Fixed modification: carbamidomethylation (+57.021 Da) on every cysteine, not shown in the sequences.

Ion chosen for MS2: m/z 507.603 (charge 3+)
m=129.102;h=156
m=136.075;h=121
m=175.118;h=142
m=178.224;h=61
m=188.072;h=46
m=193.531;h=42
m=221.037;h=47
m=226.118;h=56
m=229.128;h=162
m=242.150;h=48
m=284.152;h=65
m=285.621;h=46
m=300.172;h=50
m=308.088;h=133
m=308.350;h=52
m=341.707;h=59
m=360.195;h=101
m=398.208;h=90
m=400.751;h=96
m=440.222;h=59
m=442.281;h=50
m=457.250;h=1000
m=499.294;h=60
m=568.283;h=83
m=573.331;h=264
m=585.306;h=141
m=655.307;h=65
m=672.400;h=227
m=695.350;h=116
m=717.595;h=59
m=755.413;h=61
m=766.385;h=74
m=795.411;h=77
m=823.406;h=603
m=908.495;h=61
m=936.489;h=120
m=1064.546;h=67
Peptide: DRYIFAGLQPGQR
How sure: 99%
Elemental formula: C68H105N21O19; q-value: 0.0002; Source protein: 3-oxosteroid 1-dehydrogenase (ksdD, A0R4S9); Residues whose order the peaks leave open: D1-F5, G11-Q12
Peak labels:
- 136.08: Imm-Y
- 175.12: y1
- 226.12: int. QP
- 229.13: y4^2
- 242.15: int. LQ
- 360.20: y3
- 440.22: y4-17
- 457.25: y4
- 568.28: y5-17
- 585.31: y5
- 695.35: b5
- 755.41: y7
- 766.39: b6
- 795.41: a7
- 823.41: b7
- 908.50: a8
- 936.49: b8
- 1064.55: b9

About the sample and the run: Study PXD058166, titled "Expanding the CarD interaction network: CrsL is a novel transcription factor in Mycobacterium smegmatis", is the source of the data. The origin of the sample is Mycolicibacterium smegmatis. The sample: material: cells; genotype: CarD-FLAG; treatment: anhydrotetracycline induction; dose: 1 ng/mL anhydrotetracycline; time: stationary phase (24 h); medium: Middlebrook 7H9 with 0.2% glycerol and 0.05% Tween 80; extract: anti-FLAG immunoprecipitation eluate. Proteolytic enzyme: trypsin. Peptides were fragmented with HCD and the spectra were recorded on Orbitrap Fusion Lumos.